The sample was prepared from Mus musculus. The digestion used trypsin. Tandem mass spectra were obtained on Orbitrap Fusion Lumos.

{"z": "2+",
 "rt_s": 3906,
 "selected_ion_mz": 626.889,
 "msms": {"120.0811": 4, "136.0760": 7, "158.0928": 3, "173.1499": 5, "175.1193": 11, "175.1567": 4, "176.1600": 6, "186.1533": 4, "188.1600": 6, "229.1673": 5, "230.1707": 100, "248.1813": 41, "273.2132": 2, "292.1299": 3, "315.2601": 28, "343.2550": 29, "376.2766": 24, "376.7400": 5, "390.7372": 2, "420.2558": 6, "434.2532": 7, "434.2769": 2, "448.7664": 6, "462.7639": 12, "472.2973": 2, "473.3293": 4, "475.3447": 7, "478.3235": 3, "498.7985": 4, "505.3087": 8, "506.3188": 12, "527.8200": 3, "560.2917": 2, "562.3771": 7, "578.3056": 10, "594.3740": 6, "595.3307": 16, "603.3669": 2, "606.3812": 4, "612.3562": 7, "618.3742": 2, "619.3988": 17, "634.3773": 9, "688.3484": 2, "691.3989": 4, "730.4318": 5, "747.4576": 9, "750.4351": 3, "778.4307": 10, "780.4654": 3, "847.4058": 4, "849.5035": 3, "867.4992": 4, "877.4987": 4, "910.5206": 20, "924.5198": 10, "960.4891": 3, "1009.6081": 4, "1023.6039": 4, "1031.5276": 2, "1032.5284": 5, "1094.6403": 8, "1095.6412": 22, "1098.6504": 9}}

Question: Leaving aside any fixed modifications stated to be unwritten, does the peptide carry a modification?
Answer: Yes, modified as follows: a TMT 6/10/11-plex tag on the N-terminus and a TMT 6/10/11-plex tag on K7.

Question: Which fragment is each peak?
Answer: 376.2766 is y1 | 475.3447 is y2 | 562.3771 is y3 | 619.3988 is y4 | 747.4576 is y5 | 910.5206 is y6 | 343.2550 is b1 | 506.3188 is b2 | 634.3773 is b3 | 691.3989 is b4 | 778.4307 is b5 | 877.4987 is b6 | 730.4318 is y5-NH3 | 315.2601 is a1 | 478.3235 is a2 | 606.3812 is a3 | 750.4351 is a5 | 849.5035 is a6 | 618.3742 is parent-NH3²⁺ | 136.0760 is immonium Y | 230.1707 is intact tag

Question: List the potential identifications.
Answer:
1. [TMT6plex]-IYQGSVK[TMT6plex] (confidence 0.99)

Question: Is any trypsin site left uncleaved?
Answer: No site was missed.

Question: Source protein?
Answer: Protein-glutamine gamma-glutamyltransferase 2 (Tgm2, P21981), residues 167 to 173.

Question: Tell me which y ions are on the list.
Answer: y1, y2, y3, y4, y5 and y6.